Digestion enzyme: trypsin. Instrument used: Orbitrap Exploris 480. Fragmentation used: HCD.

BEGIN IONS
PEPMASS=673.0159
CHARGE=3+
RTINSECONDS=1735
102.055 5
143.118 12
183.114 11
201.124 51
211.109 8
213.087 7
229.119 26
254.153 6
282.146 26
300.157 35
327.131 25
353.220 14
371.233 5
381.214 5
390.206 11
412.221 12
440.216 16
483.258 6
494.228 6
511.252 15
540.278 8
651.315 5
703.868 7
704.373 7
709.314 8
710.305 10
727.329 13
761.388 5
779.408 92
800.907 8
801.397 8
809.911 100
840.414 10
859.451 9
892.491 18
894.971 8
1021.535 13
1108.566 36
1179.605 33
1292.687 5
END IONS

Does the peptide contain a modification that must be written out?
No reportable modification.

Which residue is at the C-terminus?
That is lysine (K).

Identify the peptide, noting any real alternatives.
EVAVPDNLASEIPSYREK
Certainty: high

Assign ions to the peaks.
y14^2+ 809.911
y6 779.408
a2 201.124
y9 1108.566
b3 300.157
y10 1179.605
b2 229.119
b3-H2O 282.146
internal PDN 327.131
y7 892.491
internal PDNL 440.216
internal PDNLA 511.252
y8 1021.535
y6^2+ 390.206
y15^2+ 859.451
y14-H2O^2+ 800.907
b2-H2O 211.109
y14-NH3^2+ 801.397
y16^2+ 894.971
internal PD 213.087
y12^2+ M+1 704.373
y12^2+ 703.868
y11 1292.687
b4-H2O 381.214
y13^2+ 761.388
a1 102.055